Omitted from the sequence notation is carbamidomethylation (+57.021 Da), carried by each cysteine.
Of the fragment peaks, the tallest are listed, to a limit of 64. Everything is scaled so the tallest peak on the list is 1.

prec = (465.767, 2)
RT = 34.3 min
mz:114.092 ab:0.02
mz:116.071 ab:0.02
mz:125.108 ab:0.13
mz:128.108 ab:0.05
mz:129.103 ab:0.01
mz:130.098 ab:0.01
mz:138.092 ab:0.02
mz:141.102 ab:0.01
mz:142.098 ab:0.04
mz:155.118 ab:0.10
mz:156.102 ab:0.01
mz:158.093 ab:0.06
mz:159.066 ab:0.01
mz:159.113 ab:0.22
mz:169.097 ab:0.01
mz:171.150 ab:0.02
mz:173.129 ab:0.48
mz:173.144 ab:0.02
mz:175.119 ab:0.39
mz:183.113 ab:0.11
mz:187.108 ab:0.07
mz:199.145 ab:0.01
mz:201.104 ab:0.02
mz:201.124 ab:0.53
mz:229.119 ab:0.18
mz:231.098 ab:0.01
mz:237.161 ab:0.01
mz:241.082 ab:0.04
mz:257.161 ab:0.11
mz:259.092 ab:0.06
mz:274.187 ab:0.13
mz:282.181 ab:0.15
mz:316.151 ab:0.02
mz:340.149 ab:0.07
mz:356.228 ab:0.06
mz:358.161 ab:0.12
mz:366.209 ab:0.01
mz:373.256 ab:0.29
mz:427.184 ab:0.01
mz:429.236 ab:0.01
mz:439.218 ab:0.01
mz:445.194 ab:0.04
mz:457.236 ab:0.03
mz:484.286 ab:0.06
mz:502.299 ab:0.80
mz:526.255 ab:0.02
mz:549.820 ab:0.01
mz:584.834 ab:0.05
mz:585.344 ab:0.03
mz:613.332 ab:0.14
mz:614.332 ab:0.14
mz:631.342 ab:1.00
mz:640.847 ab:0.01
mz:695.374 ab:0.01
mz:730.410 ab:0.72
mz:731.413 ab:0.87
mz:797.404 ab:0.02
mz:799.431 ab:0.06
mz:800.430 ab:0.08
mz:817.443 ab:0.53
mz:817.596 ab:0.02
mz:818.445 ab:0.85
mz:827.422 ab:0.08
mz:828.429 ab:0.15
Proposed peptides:
#1 LSVEEVVR	0.99
Theoretical neutral mass: 929.5182 Da; Source protein: Tryptophan--tRNA ligase, mitochondrial (WARS2, Q9UGM6); Location: 285-292; Organism: Homo sapiens; Measured neutral mass: 929.519 Da; Residues the ladder does not order: none
Identified fragments: {"y1-NH3": 158.093, "SV-CO internal": 159.113, "SV-H2O internal": 169.097, "VV-CO internal": 171.150, "a2": 173.129, "y1": 175.119, "b2-H2O": 183.113, "SV internal": 187.108, "VV internal": 199.145, "b2": 201.124, "VE internal": 229.119, "EE-CO internal": 231.098, "EE-H2O internal": 241.082, "y2-NH3": 257.161, "EE internal": 259.092, "y2": 274.187, "b3-H2O": 282.181, "SVE internal": 316.151, "VEE-H2O internal": 340.149, "y3-NH3": 356.228, "VEE internal": 358.161, "y3": 373.256, "b4": 429.236, "SVEE internal": 445.194, "y4-H2O": 484.286, "y4": 502.299, "y5-H2O": 613.332, "y5": 631.342, "y6": 730.410, "y7-H2O": 799.431, "y7": 817.443}

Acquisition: The sample comes from Homo sapiens. Fragmentation method: HCD.